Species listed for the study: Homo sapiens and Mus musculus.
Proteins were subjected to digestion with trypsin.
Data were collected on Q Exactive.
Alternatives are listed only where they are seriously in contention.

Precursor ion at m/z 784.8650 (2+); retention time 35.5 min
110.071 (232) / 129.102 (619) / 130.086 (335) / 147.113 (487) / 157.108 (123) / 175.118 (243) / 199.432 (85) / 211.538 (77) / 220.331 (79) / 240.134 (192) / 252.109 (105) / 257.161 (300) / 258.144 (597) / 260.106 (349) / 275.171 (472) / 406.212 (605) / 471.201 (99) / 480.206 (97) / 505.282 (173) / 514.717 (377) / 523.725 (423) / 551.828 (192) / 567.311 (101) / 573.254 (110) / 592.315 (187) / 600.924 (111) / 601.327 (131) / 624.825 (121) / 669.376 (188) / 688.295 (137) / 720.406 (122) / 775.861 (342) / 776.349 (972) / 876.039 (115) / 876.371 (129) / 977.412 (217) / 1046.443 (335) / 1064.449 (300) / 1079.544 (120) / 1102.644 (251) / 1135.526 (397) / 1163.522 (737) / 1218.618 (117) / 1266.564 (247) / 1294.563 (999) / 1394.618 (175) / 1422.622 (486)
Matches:
* RDASEETSTSVMQK | confident
Formula: C61H105N19O27S | Monoisotopic mass: 1567.7148 Da | Intensity explained: 76% | Cleavages seen: 7 of 13 | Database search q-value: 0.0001 | From protein: Nonsense-mediated mRNA decay factor SMG9 (SMG9, Q9H0W8) | Residues: 50-63 | Organism: Homo sapiens
Annotated peaks:
ion	m/z
y1 +K	147.113
y2 +Q	275.171
y3 +M	406.212
y4 +V	505.282
y5 +S	592.315
b6	688.295
b8 +TS	876.371
b9 +T	977.412
b10 +S	1064.449
b11 +V	1163.522
b12 +M	1294.563
b13 +Q	1422.622
y1-H2O	129.102
y1-NH3	130.086
y2-H2O	257.161
y2-NH3	258.144
y13-H2O	1394.618
b9-H2O²⁺	480.206
b10-H2O	1046.443
b10-H2O²⁺	523.725
b11-H2O²⁺	573.254
a11	1135.526
a12	1266.564
p-H2O²⁺	775.861
p-NH3²⁺	776.349
internal-MQ	260.106